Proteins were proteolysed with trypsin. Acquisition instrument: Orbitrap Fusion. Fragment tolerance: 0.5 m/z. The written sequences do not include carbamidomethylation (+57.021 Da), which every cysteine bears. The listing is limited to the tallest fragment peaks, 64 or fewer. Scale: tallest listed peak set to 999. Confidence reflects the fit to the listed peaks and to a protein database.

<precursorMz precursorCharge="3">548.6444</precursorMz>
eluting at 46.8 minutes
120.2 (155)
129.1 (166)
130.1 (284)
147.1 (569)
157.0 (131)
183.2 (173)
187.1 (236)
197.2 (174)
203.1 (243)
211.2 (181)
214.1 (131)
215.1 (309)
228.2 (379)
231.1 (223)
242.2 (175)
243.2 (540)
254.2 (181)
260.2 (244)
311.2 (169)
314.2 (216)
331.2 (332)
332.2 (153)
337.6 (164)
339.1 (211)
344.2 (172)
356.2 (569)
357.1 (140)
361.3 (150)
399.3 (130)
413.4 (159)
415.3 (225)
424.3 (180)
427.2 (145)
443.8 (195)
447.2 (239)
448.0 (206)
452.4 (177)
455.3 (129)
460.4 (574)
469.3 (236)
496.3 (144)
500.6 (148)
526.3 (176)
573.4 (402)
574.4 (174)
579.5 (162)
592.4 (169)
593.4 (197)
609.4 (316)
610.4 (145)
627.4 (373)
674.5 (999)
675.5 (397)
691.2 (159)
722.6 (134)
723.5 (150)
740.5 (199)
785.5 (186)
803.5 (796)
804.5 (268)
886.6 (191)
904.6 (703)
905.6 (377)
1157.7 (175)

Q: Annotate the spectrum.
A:
mz,ion
147.1,y1
260.2,y2
331.2,y3
460.4,y4
573.4,y5
674.5,y6
803.5,y7
904.6,y8
228.2,b2
356.2,b3
469.3,b4
526.3,b5
627.4,b6
129.1,y1-18
130.1,y1-17
242.2,y2-18
243.2,y2-17
785.5,y7-18
886.6,y8-18
443.8,y8-18^2
1157.7,y11-18
211.2,b2-17
609.4,b6-18
740.5,b7 or b14-18^2
357.1,b3 isotope
574.4,y5 isotope
610.4,b6-18 isotope
675.5,y6 isotope
804.5,y7 isotope
905.6,y8 isotope

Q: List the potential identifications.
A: LNQIGTLTETLEAIK
Estimated probability: 0.99
Other contenders: none in contention

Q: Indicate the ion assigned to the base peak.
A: Ion y6 is the peak at m/z 674.5: the last 6 residues (TLEAIK), charge 1+.

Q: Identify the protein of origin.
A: Enolase (eno, P57492), residues 344 to 358.